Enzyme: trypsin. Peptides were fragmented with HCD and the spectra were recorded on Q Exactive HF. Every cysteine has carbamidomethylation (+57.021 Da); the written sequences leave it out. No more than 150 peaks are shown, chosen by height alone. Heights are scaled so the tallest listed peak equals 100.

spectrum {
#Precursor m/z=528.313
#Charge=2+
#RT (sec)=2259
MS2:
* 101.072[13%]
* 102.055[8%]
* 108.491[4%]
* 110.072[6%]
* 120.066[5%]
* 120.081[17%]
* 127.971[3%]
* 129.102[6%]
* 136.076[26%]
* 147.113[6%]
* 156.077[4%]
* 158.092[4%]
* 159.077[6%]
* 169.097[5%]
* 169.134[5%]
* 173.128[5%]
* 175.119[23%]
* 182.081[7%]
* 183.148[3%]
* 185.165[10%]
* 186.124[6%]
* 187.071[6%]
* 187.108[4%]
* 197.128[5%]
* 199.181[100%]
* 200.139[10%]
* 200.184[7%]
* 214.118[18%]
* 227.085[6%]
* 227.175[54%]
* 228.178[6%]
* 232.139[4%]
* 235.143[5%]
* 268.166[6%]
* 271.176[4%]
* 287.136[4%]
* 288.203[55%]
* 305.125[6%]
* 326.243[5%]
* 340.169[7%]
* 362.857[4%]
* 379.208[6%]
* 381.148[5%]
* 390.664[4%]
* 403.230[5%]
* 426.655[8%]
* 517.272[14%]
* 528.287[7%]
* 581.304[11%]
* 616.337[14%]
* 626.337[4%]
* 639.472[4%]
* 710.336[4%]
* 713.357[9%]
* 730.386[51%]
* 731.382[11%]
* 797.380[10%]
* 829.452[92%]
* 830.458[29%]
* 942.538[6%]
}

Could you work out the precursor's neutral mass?
First m/z − 1.00728, then × 2: 1054.611 Da.

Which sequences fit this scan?
LIVNVNDLR (0.99)

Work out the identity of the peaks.
175.119 (y(1)) | 288.203 (y(2)) | 403.230 (y(3)) | 517.272 (y(4)) | 616.337 (y(5)) | 730.386 (y(6)) | 829.452 (y(7)) | 942.538 (y(8)) | 227.175 (b(2)) | 326.243 (b(3)) | 158.092 (y(1)-NH3) | 271.176 (y(2)-NH3) | 713.357 (y(6)-NH3) | 199.181 (a(2)) | 186.124 (int. VN-CO) | 214.118 (int. VN) | 200.184 (a(2) isotope) | 228.178 (b(2) isotope) | 731.382 (y(6) isotope) | 830.458 (y(7) isotope)

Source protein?
DNA replication licensing factor MCM3 (MCM3, P25205), residues 47 to 55.

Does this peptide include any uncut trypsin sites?
Zero missed sites.